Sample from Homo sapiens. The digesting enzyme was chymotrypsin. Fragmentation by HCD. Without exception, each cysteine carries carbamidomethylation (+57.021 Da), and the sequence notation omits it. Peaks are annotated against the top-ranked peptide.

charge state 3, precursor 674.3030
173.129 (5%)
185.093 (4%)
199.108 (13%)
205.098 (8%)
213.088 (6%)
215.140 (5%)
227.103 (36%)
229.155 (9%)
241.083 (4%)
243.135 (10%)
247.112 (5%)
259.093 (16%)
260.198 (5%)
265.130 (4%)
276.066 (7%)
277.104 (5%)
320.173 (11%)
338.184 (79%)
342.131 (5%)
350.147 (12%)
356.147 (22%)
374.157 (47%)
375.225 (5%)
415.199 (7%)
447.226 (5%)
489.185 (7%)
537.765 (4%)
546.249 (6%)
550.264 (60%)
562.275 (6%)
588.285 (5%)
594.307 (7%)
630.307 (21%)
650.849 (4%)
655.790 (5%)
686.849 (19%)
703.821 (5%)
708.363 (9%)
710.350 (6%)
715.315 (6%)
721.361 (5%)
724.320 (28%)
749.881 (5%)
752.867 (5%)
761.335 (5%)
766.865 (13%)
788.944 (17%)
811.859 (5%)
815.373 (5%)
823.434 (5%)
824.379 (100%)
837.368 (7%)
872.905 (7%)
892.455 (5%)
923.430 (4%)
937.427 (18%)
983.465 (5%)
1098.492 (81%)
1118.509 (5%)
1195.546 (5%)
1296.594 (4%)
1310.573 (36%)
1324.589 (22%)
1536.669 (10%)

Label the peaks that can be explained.
173.129 a2, 185.093 int(PD-CO), 199.108 int(TP), 213.088 int(PD), 215.140 int(EL-CO), 227.103 int(PE), 243.135 int(EL), 259.093 y2-H2O, 276.066 int(CD), 277.104 y2, 320.173 b3-H2O, 338.184 b3, 342.131 int(DPE), 350.147 int(HPD), 356.147 y3-H2O, 374.157 y3, 489.185 y4, 550.264 b5, 630.307 b11++, 686.849 b12++, 710.350 int(PRTPEE), 766.865 b13++, 815.373 b14-H2O++, 824.379 b14++, 872.905 b15++, 937.427 b16++

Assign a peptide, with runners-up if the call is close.
TVHPDPRTPEELCDPEE
ID confidence: high, 99%
Alternative assignments: none in contention

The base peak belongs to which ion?
m/z 824.379 represents b14++, namely the first 14 residues (TVHPDPRTPEELCD), charge 2+.

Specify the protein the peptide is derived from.
Collagen alpha-1(XV) chain (COL15A1, P39059), residues 223 to 239.